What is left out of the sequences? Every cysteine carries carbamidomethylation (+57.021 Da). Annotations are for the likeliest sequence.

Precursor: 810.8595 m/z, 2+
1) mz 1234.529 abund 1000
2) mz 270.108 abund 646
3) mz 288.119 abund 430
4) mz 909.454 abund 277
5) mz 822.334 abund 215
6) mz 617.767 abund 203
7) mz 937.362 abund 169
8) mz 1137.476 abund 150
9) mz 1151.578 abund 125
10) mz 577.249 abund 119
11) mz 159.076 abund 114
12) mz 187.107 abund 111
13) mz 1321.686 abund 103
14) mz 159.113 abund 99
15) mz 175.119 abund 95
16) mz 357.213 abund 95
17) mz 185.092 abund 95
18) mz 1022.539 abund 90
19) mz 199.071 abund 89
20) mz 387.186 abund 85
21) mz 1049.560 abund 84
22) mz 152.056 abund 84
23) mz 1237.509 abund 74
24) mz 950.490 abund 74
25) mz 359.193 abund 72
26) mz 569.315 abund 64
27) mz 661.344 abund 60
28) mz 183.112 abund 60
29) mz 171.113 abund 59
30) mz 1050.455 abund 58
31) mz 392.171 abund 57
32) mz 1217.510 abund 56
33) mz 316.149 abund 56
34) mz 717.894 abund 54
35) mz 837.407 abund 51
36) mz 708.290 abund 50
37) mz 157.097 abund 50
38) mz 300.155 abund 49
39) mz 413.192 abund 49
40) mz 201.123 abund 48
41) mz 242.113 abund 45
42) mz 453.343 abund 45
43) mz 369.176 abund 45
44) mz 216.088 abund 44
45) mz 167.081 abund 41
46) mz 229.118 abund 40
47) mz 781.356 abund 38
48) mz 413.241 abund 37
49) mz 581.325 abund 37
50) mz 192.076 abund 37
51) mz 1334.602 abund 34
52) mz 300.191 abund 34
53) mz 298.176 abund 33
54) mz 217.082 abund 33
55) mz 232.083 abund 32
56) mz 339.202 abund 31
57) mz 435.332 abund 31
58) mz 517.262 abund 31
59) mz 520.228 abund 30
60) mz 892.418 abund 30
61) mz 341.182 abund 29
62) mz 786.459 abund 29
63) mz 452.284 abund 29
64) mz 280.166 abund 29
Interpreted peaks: y1 +R 175.12 | y3 +GC 392.17 | y4 +Q 520.23 | y5 +G 577.25 | y6 +M 708.29 | y7 +N 822.33 | y8 +D 937.36 | y10 +SI 1137.48 | y11 +P 1234.53 | y11^2+ 617.77 | b2 +AS 159.08 | b3 +E 288.12 | b4 +V 387.19 | y11-17 1217.51 | b3-18 270.11 | b4-18 369.18 | a4 359.19 | PS-28 internal 157.10 | PS-18 internal 167.08 | SI-18 internal 183.11 | PS internal 185.09 | SE-18 internal 199.07 | SI internal 201.12 | SE internal 217.08 | EV internal 229.12 | PSI-18 internal 280.17 | PSI internal 298.18 | SEV internal 316.15
Best candidate: ASEVPSIDNMGQGCR 99%
Modified residues: only the fixed ones; Formula: C63H105N21O25S2; Calculated mass: 1619.7032 Da; Explained intensity: 65%; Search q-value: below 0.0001; Protein match: DNA binding protein, putative (SPO0141, Q5LWU4); Species: Ruegeria pomeroyi; Precursor neutral mass: 1619.704 Da

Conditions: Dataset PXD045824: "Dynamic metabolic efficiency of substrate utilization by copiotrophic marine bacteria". The study's record names Alteromonas macleodii and Ruegeria pomeroyi DSS-3. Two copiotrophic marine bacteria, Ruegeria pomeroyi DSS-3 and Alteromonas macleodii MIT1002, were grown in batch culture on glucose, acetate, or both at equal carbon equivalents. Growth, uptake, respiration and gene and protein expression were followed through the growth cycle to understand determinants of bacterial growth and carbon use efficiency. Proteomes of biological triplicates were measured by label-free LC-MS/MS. Conditions of this sample: strain: DSS-3; material: cells; medium: glucose + acetate. Protein cleavage by trypsin. Acquisition instrument: Orbitrap Fusion.